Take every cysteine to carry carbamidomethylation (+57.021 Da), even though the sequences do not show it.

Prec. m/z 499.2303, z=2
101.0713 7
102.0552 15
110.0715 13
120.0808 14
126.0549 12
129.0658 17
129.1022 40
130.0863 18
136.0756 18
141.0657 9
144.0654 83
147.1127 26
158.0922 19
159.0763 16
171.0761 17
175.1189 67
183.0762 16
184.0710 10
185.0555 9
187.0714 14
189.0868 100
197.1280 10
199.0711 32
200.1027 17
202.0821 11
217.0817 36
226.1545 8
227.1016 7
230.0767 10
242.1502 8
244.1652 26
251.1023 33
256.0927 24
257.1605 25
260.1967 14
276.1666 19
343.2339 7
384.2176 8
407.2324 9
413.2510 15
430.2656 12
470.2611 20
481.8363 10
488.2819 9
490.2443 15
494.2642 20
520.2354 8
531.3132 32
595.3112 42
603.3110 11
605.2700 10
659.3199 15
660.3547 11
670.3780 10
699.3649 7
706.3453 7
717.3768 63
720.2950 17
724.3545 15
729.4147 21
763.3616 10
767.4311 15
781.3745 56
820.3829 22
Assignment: DTGETSM(+15.99)LK [near certain, 99%]
Mods: oxidation on M7
Formula: C39H68N10O18S
Monoisotopic mass: 996.4434 Da
Precursor error: +2.7 ppm
Intensity explained: 45%
Bond coverage: 7 of 8
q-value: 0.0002
Neutral mass: 996.446 Da
Residues whose order the peaks leave open: D1-T2
Ions assigned: imm. E 102.06; y(1)-H2O 129.10; y(1)-NH3 130.09; y(1) 147.11; a(2) 189.09; b(2)-H2O 199.07; b(2) 217.08; b(3)-H2O 256.09; y(2) 260.20; y(3)-CH4SO 343.23; y(3) 407.23; y(4)-CH4SO 430.27; y(4) 494.26; y(5)-CH4SO 531.31; y(5) 595.31; y(6)-CH4SO 660.35; y(6)-H2O 706.35; y(7)-CH4SO 717.38; y(6) 724.35; y(7)-H2O 763.36; y(7) 781.37

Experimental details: Taxon: Homo sapiens. The sample: strain: VCaP; material: prostate cancer cell line. The peptides come from proteins digested with trypsin. The peptide ions were fragmented by HCD; the mass spectrometer was Q Exactive Plus.